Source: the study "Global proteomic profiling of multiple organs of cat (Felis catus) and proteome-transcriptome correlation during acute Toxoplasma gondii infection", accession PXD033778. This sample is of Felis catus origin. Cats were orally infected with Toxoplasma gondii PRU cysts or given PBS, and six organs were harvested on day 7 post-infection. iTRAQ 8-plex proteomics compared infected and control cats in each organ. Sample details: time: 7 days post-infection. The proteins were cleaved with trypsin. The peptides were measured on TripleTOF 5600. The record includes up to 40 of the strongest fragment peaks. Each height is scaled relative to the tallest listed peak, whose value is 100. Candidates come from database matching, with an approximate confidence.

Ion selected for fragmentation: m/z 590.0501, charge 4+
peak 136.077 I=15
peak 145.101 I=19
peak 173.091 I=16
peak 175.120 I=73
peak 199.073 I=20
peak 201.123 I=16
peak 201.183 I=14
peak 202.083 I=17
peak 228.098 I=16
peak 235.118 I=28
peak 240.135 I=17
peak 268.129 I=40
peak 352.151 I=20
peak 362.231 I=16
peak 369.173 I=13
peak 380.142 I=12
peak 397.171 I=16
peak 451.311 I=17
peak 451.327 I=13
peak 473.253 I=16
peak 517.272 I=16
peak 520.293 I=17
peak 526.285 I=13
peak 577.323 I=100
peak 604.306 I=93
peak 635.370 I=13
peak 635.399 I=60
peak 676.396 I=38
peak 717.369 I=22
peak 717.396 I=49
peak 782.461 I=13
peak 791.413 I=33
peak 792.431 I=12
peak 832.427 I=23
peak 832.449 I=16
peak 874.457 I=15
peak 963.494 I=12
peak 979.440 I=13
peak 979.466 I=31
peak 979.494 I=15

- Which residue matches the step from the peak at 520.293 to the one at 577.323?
  For a gap of 57.030, the match is glycine (G), with residue mass 57.021.

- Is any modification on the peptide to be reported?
  Yes, it is modified: an iTRAQ 8-plex tag on the N-terminus.

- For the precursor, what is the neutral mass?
  By the relation M = (m/z − 1.00728) × 4, M is 2356.171 Da.

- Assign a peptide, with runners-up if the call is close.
  [iTRAQ8plex]-GTGGVDTAATGSVFDISNLDR
Probability: 99%
Other possibilities: n/a

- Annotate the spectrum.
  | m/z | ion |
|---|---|
| 175.12 | y1 |
| 517.27 | y4 |
| 604.31 | y5 |
| 717.40 | y6 |
| 832.43 | y7 |
| 979.49 | y8 |
| 362.23 | b1 |
| 520.29 | b3 |
| 577.32 | b4 |
| 676.40 | b5 |
| 791.41 | b6 |
| 963.49 | b8 |
| 874.46 | b7-H2O |
| 173.09 | internal TA |
| 201.12 | internal IS |
| 202.08 | internal SN |